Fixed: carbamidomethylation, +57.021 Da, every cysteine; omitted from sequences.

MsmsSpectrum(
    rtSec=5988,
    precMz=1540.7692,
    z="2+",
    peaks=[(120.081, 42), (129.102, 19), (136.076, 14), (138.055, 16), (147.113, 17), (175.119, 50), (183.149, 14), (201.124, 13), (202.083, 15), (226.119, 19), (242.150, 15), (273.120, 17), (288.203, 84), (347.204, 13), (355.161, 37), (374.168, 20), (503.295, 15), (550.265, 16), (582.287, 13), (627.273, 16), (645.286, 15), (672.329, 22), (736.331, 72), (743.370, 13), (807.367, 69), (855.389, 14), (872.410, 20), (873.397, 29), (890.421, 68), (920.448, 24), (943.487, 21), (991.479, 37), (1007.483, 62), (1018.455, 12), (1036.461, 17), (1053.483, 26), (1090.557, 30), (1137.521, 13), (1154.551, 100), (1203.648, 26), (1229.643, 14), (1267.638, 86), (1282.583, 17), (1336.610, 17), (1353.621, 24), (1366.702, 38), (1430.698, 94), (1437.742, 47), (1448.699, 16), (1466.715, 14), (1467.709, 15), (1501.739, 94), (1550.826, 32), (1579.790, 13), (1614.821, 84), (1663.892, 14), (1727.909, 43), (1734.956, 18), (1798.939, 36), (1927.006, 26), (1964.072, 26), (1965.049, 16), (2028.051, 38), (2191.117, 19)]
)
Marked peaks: imm. F = 120.081 | imm. Y = 136.076 | y1+ = 175.119 | internal SL = 201.124 | b2+ = 202.083 | internal LAG = 242.150 | b3+ = 273.120 | y2+ = 288.203 | b4+ = 374.168 | y4+ = 550.265 | b7-H2O+ = 645.286 | y6-CH4SO+ = 672.329 | y6+ = 736.331 | y7-CH4SO+ = 743.370 | y7+ = 807.367 | b9-H2O+ = 872.410 | b9-NH3+ = 873.397 | b9+ = 890.421 | y8+ = 920.448 | y9-CH4SO+ = 943.487 | y9+ = 1007.483 | b10-NH3+ = 1036.461 | b10+ = 1053.483 | y10-CH4SO+ = 1090.557 | y11+ = 1267.638 | b12+ = 1282.583 | b13-NH3+ = 1336.610 | b13+ = 1353.621 | y12-CH4SO+ = 1366.702 | y12+ = 1430.698 | y13-CH4SO+ = 1437.742 | b14-H2O+ = 1448.699 | b14+ = 1466.715 | b14+ isotope = 1467.709 | y13+ = 1501.739 | y14-CH4SO+ = 1550.826 | b15+ = 1579.790 | y14+ = 1614.821 | y15+ = 1727.909 | y16+ = 1798.939 | y18+ = 2028.051 | y19+ = 2191.117
Potential peptides:
  NSATSTTNLYTQALLAYIFSLAGEM[Oxidation]DIR	0.98
Modifications: oxidation on M25; Mass error: +2.2 ppm; Cleavages seen: 18 of 27; Protein: Alpha-2-macroglobulin-like protein 1 (A2ML1, A8K2U0); Residues: 1126-1153; Species: Homo sapiens; Observed mass: 3079.524 Da; Order not fixed by the main ion series: N1-S2, S5-L9, T11-Q12, I18-F19, G23-E24, M25-D26

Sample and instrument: Sample source (organism): Homo sapiens. The proteins had been digested by trypsin. Fragmentation type: HCD.